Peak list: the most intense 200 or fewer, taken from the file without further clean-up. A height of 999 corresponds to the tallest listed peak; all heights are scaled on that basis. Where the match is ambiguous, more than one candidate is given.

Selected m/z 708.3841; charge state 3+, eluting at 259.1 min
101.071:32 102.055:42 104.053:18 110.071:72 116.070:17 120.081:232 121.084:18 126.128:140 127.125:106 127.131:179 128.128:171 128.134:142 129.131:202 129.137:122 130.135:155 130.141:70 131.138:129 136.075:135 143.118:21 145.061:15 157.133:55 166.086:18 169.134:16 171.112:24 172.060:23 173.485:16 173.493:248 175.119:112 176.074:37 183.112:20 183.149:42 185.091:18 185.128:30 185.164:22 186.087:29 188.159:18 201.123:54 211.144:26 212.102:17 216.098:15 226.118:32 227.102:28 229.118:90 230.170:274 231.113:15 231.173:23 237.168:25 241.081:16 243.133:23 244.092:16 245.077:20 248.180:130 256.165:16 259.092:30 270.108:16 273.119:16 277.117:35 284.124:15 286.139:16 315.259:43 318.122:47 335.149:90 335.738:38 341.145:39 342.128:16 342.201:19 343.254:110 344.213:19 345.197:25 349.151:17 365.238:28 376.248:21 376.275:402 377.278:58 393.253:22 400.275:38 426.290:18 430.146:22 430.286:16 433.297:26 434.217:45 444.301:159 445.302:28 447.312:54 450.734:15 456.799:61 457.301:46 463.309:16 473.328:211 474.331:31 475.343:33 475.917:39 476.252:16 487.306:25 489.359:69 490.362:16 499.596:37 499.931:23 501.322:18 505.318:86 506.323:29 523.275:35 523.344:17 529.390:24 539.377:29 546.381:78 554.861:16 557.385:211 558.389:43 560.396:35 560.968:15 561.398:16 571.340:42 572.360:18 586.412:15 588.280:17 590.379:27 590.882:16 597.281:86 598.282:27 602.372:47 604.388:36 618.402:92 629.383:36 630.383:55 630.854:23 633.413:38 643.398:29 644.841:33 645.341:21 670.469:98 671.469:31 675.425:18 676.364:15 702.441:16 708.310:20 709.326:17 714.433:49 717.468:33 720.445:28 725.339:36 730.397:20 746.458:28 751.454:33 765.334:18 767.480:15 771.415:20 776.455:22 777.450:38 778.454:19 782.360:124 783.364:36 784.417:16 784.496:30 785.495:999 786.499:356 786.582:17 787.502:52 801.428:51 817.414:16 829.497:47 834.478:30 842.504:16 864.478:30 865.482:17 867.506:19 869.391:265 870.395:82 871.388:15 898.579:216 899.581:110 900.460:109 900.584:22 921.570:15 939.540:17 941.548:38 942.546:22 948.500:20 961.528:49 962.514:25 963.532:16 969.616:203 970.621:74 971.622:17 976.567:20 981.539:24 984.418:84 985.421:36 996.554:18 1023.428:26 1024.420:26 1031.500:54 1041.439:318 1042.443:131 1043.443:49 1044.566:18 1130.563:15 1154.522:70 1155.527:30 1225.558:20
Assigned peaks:
y1	175.119
y2	335.149
y3	434.217
y4	597.281
y5	725.339
y6	782.360
y7	869.391
y8	984.418
y9	1041.439
y10	1154.522
y11	1225.558
b1	343.254
b2	444.301
b3	557.385
b4	670.469
b5	785.495
b6	898.579
b7	969.616
y2-NH3	318.122
y6-NH3	765.334
y9-H2O	1023.428
y9-NH3	1024.420
b2-H2O	426.290
b3-H2O	539.377
b5-H2O	767.480
a1	315.259
a3	529.390
internal LG-CO	143.118
internal SG	145.061
internal LA-CO	157.133
internal LG	171.112
internal LA	185.128
internal GQ	186.087
internal LD-CO	201.123
internal LD	229.118
internal SGQ	273.119
internal LGD	286.139
internal ILD	342.201
internal GQY	349.151
imm(Q)	101.071
imm(Y)	136.075
tag ion	230.170
tag reporter	126.128
tag reporter	127.125
tag reporter	127.131
tag reporter	128.128
tag reporter	128.134
tag reporter	129.131
tag reporter	129.137
tag reporter	130.135
tag reporter	130.141
tag reporter	131.138
tag ion iso1	231.173
b2 iso1	445.302
b3 iso1	558.389
y4 iso1	598.282
b4 iso1	671.469
y6 iso1	783.364
b5 iso1	786.499
b5 iso2	787.502
y7 iso1	870.395
b6 iso1	899.581
b6 iso2	900.584
b7 iso1	970.621
b7 iso2	971.622
y8 iso1	985.421
y9 iso1	1042.443
y9 iso2	1043.443
y10 iso1	1155.527
Possible identities: {"(tmt)-LTILDLALGDSGQYVC(cam)R": 0.99}
Modifications: a TMT 6/10/11-plex tag on the N-terminus and carbamidomethylation on C16 | Chemical formula: C90[13C]4H156N23[15N]O29S | Precursor mass error: +0.4 ppm | Matched intensity: 59% | Cleavages seen: 16 of 16 | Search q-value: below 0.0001 | Observed mass: 2122.130 Da | Order not shown by the fragments: none

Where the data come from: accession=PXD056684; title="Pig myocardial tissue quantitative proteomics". The material is from Sus scrofa domesticus. Sample conditions: strain: Large White; material: myocardial tissue. The proteins had been digested by trypsin. Peptides were fragmented with HCD and the spectra were recorded on Orbitrap Fusion.